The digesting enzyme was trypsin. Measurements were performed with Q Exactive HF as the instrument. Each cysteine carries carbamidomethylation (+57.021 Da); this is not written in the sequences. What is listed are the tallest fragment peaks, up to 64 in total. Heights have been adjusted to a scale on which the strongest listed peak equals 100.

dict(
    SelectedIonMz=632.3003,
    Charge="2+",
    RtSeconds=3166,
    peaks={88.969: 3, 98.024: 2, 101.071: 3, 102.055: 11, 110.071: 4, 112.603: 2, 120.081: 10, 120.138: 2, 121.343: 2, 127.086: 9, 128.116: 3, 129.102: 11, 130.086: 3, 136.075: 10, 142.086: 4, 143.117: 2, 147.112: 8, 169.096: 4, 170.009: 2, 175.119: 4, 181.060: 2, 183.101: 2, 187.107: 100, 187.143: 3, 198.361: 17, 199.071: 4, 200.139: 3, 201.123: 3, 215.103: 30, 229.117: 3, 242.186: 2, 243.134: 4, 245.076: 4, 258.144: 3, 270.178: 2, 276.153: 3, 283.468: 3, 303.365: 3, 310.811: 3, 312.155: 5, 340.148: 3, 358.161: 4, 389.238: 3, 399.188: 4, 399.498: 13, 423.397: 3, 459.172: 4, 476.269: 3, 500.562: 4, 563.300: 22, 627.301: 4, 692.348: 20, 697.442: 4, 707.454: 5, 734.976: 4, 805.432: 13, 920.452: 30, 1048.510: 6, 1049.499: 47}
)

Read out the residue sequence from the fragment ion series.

Given a precursor m/z of 632.3003 and a charge of 2+, the neutral mass equals 1262.586 Da.

y ladder from the C-terminus, baseline water + proton = 19.018:
y1 147.112: +128.094 = K
y2 276.153: +129.041 = maybe E
y3 389.238: +113.085 = L/I
y4 476.269: +87.031 = S
y5 563.300: +87.031 = S
y6 692.348: +129.048 = E
y7 805.432: +113.084 = L/I
y8 920.452: +115.020 = D
y9 1049.499: +129.047 = E
Spacing between the final y ion and MH+: 214.09 = a gap that could be D + V

b ladder, starting at 1.007 for a proton, read from the N-terminus:
b2 215.103: +214.096 = a gap that could be D + V
b4 459.172: +244.069 = a gap that could be D + E, or M(+15.99) + P

Sequence with mass gaps: {214.096}EDLESSL{129.041}K. Any L could be I.

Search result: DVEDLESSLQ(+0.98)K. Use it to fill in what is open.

DV weighs 214.095, for the gap of 214.096.
Q(+0.98) weighs 129.043, for the gap of 129.041.
The peptide's calculated mass is 1262.588 Da.

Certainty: 99%
Labelled peaks: {"102.055": "immonium E", "129.102": "y1-H2O", "130.086": "y1-NH3", "147.112": "y1", "187.107": "a2", "201.123": "int. SL", "215.103": "b2", "229.117": "int. VE", "243.134": "int. LE", "245.076": "int. ED", "258.144": "y2-H2O", "276.153": "y2", "340.148": "int. EDL-H2O", "358.161": "int. EDL", "389.238": "y3", "459.172": "b4", "476.269": "y4", "563.300": "y5", "692.348": "y6", "805.432": "y7", "920.452": "y8", "1049.499": "y9"}